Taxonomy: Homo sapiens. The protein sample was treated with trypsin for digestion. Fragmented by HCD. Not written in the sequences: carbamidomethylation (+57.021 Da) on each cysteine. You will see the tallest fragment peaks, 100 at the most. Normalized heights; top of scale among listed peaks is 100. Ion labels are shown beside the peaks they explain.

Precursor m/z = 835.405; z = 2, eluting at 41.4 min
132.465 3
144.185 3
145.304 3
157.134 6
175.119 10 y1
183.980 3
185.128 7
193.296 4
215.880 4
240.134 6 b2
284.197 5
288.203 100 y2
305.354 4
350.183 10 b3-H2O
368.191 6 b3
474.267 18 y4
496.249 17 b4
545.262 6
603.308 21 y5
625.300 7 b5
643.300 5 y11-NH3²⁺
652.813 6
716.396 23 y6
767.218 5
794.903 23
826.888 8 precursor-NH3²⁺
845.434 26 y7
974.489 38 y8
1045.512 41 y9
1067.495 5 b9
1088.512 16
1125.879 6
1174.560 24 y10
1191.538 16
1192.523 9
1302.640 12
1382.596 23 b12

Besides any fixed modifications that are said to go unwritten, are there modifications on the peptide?
Yes. Modification list: cyclisation to pyroglutamate on the N-terminus.

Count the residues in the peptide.
Number of residues: 14.

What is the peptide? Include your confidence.
1. (pyro)-QKQQEAEELEADIR [confident]

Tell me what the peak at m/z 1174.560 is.
At m/z 1174.560: y10, corresponding to the last 10 residues (EAEELEADIR), charge 1+.

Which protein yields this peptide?
Tripartite motif-containing protein 5 (TRIM5, Q9C035), residues 151 to 164.

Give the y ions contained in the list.
y1, y2, y4, y5, y6, y7, y8, y9 and y10.